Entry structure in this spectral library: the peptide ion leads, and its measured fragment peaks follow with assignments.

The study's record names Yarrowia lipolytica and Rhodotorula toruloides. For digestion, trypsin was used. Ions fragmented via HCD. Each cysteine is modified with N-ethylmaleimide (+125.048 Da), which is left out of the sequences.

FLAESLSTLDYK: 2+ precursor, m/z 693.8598
120.080 30 Imm-F
127.086 6
136.075 41 Imm-Y
147.112 6 y1
155.080 7
178.308 8
178.326 10
187.143 11 internal TL-CO
215.138 15 internal TL
221.092 8
233.128 11
233.164 59 a2
244.165 9
248.160 12
261.126 8
261.159 42 b2
265.117 15
266.149 8
293.113 8
310.172 9 y2
332.196 9 b3
350.134 8
376.149 8
379.231 9
411.189 6
422.274 9
425.202 8 y3
429.197 8
450.270 59
461.240 6 b4
528.266 12 y9++
538.278 5 y4
565.332 8
577.801 12
582.306 7
582.801 22
583.304 52
606.314 16
611.812 10 y11-NH3++
662.854 14
667.930 6
675.418 10
684.849 7 p-H2O++
719.395 6
726.369 24 y6
788.451 8
802.348 6
839.452 10 y7
887.438 9
903.473 7
904.479 16
905.484 19
906.469 8
926.479 37 y8
1055.525 27 y9
1059.450 12
1067.537 6
1068.548 7
1069.517 6
1108.544 9 y10-H2O
1126.561 100 y10
1172.546 9
1211.606 8
1222.615 10 b11-H2O
Assignment confidence: 99%

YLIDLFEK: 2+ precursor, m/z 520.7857
136.075 43 Imm-Y
147.112 2 y1
199.180 1
229.118 1 internal ID
249.159 65 a2
258.144 2 y2-H2O
276.155 4 y2
277.121 1
277.154 25 b2
342.202 3 internal LID
376.186 1 internal DLF
382.713 1 y6++
423.223 6 y3
439.254 1 y7++
489.270 1 internal IDLF
505.233 2
536.307 10 y4
618.314 2
651.334 23 y5
764.417 100 y6
877.500 21 y7
Assignment confidence: 99%

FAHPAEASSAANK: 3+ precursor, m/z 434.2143
110.070 53 Imm-H
120.080 77 Imm-F
129.101 41 y1-H2O
131.080 23 y2++
153.332 21
178.310 49
178.326 69
181.109 31
248.637 33
261.154 36 y2
332.194 50 y3
351.123 32
356.171 93 b3
362.674 33 b7++
403.232 94 y4
469.840 34
490.261 93 y5
524.260 48 b5
577.297 40 y6
653.305 100 b6
724.340 50 b7
1245.044 33
Assignment confidence: 99%

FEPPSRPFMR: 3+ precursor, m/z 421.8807
120.080 24 Imm-F
169.133 1
175.118 4 y1
185.164 1
186.091 4
249.123 21 a2
277.118 6 b2
297.492 1 y7+++
322.186 2
329.844 21 y8+++
397.209 2 y6++
436.730 1 y7-H2O++
437.223 4 y7-NH3++
445.736 37 y7++
473.250 1
485.257 3 y8-H2O++
485.749 10 y8-NH3++
494.262 100 y8++
525.795 2
549.778 4 y9-H2O++
558.783 3 y9++
575.327 1
596.309 1
729.349 1
776.384 2 y6-NH3
785.413 1
813.402 2
831.416 1
873.433 4 y7-NH3
Assignment confidence: 99%